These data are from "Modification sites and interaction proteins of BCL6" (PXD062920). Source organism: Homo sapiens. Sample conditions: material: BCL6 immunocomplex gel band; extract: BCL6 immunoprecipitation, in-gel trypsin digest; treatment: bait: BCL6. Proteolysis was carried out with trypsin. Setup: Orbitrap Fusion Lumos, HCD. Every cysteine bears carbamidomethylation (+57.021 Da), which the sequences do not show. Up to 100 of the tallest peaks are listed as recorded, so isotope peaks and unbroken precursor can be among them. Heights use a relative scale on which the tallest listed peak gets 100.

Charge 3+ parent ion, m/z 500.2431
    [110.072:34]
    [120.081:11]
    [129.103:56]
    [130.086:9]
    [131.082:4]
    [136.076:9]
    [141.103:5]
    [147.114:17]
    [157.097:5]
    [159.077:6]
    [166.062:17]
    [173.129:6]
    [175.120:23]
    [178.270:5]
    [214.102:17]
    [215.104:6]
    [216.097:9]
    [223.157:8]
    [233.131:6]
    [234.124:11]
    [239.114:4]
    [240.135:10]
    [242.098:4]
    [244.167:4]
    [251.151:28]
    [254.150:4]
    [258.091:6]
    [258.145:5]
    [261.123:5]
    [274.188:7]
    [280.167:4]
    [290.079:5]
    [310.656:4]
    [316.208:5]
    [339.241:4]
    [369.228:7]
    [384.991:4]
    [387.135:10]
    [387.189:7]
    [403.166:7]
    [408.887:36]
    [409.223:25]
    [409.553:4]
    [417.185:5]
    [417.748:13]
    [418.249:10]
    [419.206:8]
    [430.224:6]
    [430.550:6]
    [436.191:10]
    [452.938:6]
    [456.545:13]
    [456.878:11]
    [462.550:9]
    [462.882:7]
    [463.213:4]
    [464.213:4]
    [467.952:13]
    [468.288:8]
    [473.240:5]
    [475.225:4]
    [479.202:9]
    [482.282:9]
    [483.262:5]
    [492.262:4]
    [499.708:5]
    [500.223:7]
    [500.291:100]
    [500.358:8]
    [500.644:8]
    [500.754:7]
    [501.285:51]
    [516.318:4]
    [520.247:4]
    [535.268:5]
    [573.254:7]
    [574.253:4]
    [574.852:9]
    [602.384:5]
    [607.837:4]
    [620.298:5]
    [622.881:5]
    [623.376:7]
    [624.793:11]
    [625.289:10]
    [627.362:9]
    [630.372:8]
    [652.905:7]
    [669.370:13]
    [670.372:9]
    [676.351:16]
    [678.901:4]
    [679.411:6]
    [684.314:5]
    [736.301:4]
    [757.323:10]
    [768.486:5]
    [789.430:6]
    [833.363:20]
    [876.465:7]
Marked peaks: [(129.103, "y1-H2O+"), (110.072, "imm. H"), (251.151, "b2+"), (833.363, "y6+"), (147.114, "y1+"), (624.793, "y10++"), (625.289, "y10++ 13C"), (436.191, "y3+"), (136.076, "imm. Y"), (130.086, "y1-NH3+"), (462.550, "y11+++"), (223.157, "a2+"), (462.882, "y11+++ 13C"), (573.254, "y4+"), (417.185, "y6++"), (684.314, "y11-H2O++"), (258.145, "y2-H2O+"), (736.301, "y5+"), (574.253, "y4+ 13C"), (520.247, "b5-H2O+"), (463.213, "y11+++ 13C2")]
Best match: IHTGEKPYHCEK (prob. 0.99)
Mods: only the fixed ones
Bonds covered: 7 of 11
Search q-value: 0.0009
Taxon: Homo sapiens
Precursor neutral mass: 1497.707 Da